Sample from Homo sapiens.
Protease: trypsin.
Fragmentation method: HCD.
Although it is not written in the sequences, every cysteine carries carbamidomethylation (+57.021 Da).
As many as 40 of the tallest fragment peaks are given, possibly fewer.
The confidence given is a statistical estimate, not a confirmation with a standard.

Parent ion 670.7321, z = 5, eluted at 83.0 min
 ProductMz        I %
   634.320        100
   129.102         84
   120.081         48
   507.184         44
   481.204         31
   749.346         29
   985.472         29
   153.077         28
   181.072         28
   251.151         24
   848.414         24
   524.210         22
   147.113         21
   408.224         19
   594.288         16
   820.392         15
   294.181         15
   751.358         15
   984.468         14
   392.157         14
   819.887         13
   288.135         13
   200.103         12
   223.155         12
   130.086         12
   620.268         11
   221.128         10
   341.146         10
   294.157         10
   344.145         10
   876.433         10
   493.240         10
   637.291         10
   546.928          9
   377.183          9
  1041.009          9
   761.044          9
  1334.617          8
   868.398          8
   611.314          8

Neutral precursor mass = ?
The m/z less the proton mass (1.00728), all multiplied by 5, is 3348.624 Da.

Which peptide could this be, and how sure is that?
[Carbamyl]-HLDDLKGTFAQLSELHCDKLHVDPENFK
Estimated probability: 99%

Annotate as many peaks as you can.
y5 = 634.320, y1-H2O = 129.102, imm. F = 120.081, y6 = 749.346, y8 = 985.472, a1 = 153.077, b1 = 181.072, LH internal = 251.151, y7 = 848.414, b4 = 524.210, y1 = 147.113, y3 = 408.224, y13++ isotope = 820.392, y2 = 294.181, y12++ = 751.358, y16++ = 984.468, y13++ = 819.887, AQ internal = 200.103, LH-CO internal = 223.155, y1-NH3 = 130.086, PEN internal = 341.146, b2 = 294.157, LDD internal = 344.145, y14++ = 876.433, y8++ = 493.240, b5 = 637.291, y13+++ = 546.928, GTFA internal = 377.183, y17++ = 1041.009

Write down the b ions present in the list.
b1, b2, b4 and b5.